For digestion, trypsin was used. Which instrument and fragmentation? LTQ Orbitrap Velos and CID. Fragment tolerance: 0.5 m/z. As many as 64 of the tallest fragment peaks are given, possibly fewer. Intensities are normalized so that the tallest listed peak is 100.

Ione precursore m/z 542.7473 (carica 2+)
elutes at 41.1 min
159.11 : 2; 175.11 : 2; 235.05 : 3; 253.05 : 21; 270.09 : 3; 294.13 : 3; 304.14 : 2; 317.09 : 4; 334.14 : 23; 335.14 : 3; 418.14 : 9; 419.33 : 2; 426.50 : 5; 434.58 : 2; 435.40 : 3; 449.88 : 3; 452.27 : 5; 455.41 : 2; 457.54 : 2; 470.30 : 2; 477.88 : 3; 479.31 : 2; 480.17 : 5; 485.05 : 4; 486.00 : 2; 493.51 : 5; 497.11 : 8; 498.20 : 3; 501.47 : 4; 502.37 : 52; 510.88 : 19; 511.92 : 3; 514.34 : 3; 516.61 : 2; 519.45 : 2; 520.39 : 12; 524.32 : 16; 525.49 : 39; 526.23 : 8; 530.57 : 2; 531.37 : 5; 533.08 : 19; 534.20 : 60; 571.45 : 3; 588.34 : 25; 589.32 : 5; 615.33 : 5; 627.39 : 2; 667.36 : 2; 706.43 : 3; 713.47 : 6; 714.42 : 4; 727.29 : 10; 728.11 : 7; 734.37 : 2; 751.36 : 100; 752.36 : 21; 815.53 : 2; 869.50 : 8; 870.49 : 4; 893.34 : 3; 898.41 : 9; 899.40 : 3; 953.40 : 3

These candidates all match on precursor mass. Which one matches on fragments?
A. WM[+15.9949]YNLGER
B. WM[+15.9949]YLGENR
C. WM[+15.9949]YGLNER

(C)

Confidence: 99%
Peak assignments: y1 at 175.11; y2 at 304.14; y3 at 418.14; y4 at 531.37; y5 at 588.34; y6 at 751.36; y7 at 898.41; b2 at 334.14; b3 at 497.11; b5 at 667.36; y4-NH3 at 514.34; y6-NH3 at 734.37; b7-NH3 at 893.34; a4 at 526.23; prec-H2O 2+ at 534.20; y3 iso1 at 419.33; b3 iso1 at 498.20; y5 iso1 at 589.32; y6 iso1 at 752.36; y7 iso1 at 899.40